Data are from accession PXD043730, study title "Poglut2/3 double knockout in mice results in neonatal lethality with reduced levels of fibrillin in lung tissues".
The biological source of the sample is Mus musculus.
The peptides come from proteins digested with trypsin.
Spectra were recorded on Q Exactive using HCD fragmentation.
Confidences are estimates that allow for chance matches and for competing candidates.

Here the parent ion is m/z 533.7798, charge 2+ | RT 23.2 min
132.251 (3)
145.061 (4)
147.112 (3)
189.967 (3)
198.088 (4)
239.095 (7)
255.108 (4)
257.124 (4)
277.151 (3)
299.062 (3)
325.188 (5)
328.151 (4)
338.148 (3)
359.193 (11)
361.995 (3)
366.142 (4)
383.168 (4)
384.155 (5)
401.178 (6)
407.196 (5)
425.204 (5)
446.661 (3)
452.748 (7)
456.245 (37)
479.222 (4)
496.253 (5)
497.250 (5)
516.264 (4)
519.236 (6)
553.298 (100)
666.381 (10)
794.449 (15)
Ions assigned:
y5	553.298
y4	456.245
y3	359.193
y6	666.381
y9-H2O²⁺	452.748
b5	401.178
internal PPPD	407.196
b6-H2O	496.253
b5-NH3	384.155
b3-H2O	255.108
internal QGA	257.124
b2	145.061
b5-H2O	383.168
y1	147.112
y5²⁺	277.151
Match: GSQGAIPPPDK 99%
Mods: none
Formula: C46H75N13O16
Error: -0.4 ppm
Cleavages seen: 6 of 10
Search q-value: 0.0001
Species: Mus musculus
Residues the ladder does not order: G1-S2, Q3-A5, P9-D10